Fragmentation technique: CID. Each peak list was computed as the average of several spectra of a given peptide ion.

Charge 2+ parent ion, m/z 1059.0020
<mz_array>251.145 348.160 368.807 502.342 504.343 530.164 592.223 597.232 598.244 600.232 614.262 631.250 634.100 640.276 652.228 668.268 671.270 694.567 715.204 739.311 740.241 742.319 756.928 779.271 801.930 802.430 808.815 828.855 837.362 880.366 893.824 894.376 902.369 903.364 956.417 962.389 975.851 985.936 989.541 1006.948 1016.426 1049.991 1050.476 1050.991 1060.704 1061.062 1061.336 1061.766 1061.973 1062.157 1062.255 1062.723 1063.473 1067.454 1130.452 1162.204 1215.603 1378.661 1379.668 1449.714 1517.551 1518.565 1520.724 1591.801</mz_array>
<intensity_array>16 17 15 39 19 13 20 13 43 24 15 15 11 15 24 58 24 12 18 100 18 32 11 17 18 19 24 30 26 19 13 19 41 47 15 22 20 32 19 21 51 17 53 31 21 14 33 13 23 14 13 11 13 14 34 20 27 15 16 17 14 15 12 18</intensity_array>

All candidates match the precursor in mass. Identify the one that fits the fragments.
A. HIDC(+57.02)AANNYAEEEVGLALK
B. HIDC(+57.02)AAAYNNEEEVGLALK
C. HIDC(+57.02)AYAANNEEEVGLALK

Answer B: HIDC(+57.02)AAAYNNEEEVGLALK. Compare the matched b and y ions: 11 for A, 16 for B and 12 for C.

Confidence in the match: 0.99
Peaks accounted for:
mz,ion
251.145,b2
348.160,b3-H2O
597.232,b5
640.276,a6
668.268,b6
739.311,b7
808.815,b14^2
837.362,b15^2
902.369,b8
903.364,b8 M+1
985.936,b18^2
1016.426,b9
1049.991,p-H2O^2
1050.476,p-NH3^2
1050.991,p-NH3^2 M+1
1130.452,b10
1215.603,y11
1378.661,y12
1379.668,y12 M+1
1449.714,y13
1517.551,b13
1518.565,b13 M+1
1520.724,y14
1591.801,y15